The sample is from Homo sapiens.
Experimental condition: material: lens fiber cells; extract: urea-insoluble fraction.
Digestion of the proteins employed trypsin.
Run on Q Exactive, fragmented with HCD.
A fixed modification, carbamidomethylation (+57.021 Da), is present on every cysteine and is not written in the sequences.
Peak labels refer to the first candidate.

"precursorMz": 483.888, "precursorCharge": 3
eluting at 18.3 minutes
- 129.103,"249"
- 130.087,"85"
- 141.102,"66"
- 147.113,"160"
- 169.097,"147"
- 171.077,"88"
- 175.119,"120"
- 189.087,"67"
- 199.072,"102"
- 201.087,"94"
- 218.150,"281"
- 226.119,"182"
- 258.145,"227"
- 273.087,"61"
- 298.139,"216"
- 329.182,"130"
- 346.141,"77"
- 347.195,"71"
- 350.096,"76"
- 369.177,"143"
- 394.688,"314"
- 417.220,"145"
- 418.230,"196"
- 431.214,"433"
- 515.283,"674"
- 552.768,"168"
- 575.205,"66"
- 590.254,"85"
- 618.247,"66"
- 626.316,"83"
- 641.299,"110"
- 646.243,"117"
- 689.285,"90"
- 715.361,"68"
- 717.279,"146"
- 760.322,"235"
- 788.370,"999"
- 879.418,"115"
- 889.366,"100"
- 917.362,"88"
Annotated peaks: no assignments
Likeliest peptide: no confident match
Neutral mass: 1448.642 Da